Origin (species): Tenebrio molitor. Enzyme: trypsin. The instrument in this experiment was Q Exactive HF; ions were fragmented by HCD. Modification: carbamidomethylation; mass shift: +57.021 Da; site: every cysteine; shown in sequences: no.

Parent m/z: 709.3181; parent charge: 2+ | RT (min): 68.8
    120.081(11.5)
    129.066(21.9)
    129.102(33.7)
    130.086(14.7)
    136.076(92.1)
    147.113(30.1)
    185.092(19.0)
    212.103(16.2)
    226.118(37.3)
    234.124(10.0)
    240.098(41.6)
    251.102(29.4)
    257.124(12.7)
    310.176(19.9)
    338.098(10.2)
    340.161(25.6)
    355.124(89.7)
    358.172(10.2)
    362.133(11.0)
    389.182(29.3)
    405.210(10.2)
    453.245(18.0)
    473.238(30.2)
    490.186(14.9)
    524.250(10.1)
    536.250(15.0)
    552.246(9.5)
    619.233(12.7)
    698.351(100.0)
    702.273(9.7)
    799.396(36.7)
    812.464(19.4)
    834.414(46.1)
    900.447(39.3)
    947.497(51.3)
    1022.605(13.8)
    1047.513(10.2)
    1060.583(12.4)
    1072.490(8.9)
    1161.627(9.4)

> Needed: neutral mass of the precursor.
The value is 1416.622 Da, the product of (m/z − 1.00728) and 2.

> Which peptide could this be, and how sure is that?
[Gln->pyro-Glu]-QQDYTTPQYYK
ID confidence: very high

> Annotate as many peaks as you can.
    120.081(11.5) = ?
    129.066(21.9) = ?
    129.102(33.7) = y1-H2O
    130.086(14.7) = y1-NH3
    136.076(92.1) = Imm-Y
    147.113(30.1) = y1
    185.092(19.0) = ?
    212.103(16.2) = a2
    226.118(37.3) = int. PQ
    234.124(10.0) = ?
    240.098(41.6) = b2
    251.102(29.4) = ?
    257.124(12.7) = ?
    310.176(19.9) = y2
    338.098(10.2) = b3-NH3
    340.161(25.6) = ?
    355.124(89.7) = b3
    358.172(10.2) = ?
    362.133(11.0) = ?
    389.182(29.3) = int. PQY
    405.210(10.2) = ?
    453.245(18.0) = ?
    473.238(30.2) = y3
    490.186(14.9) = ?
    524.250(10.1) = ?
    536.250(15.0) = ?
    552.246(9.5) = int. PQYY
    619.233(12.7) = b5
    698.351(100.0) = y5
    702.273(9.7) = b6-H2O
    799.396(36.7) = y6
    812.464(19.4) = ?
    834.414(46.1) = ?
    900.447(39.3) = y7
    947.497(51.3) = ?
    1022.605(13.8) = ?
    1047.513(10.2) = ?
    1060.583(12.4) = ?
    1072.490(8.9) = ?
    1161.627(9.4) = ?
Probably co-isolated: AGQTIIGLQMGSNK/2 at m/z 709.38, with b2 129.07, b3 257.12, b4 358.17, y4 405.21, y5 536.25, y8 834.41, y9 947.50, y10 1060.58, y11 1161.63